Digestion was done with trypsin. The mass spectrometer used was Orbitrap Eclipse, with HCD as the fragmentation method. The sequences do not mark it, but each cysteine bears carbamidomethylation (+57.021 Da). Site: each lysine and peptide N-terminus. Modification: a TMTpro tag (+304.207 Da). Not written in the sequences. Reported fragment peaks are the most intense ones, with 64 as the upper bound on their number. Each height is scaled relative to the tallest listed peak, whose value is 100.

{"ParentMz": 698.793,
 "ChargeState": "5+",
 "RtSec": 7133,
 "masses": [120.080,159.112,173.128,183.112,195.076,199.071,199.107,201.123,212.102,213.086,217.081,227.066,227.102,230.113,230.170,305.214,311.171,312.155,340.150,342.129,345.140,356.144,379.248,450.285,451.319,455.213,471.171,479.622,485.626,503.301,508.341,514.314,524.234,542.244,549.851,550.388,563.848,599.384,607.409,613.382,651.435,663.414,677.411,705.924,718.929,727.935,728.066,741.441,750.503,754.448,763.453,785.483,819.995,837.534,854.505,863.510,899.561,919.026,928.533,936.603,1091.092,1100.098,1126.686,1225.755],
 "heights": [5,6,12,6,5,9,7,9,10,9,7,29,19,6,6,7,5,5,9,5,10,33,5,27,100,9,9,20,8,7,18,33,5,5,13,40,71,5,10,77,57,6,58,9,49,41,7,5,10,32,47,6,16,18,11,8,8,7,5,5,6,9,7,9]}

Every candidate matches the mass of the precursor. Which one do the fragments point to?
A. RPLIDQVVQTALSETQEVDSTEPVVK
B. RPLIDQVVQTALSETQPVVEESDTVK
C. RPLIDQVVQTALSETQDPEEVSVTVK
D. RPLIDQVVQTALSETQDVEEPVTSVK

It is C, RPLIDQVVQTALSETQDPEEVSVTVK. The number of matched b and y ions is 14 for A, 15 for B, 19 for C and 16 for D.

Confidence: high
Interpreted peaks:
173.128 internal LS-CO
183.112 internal LS-H2O
199.071 internal SE-H2O
199.107 internal PE-CO
201.123 internal LS
212.102 internal QT-H2O
213.086 internal DP
217.081 internal SE
227.102 internal PE
230.113 internal QT
305.214 whole tag
342.129 internal DPE
345.140 internal TQD
356.144 internal PEE
450.285 b5++
451.319 y1
455.213 internal PEEV
471.171 internal DPEE
514.314 b6++
542.244 internal PEEVS
550.388 y2
563.848 b7++
613.382 b8++
651.435 y3
677.411 b9++
718.929 b10-H2O++
727.935 b10++
750.503 y4
754.448 b11-H2O++
763.453 b11++
819.995 b12++
837.534 y5
854.505 b13-H2O++
863.510 b13++
899.561 b5
919.026 b14-H2O++
936.603 y6
1091.092 b17-H2O++
1100.098 b17++
1126.686 b7
1225.755 b8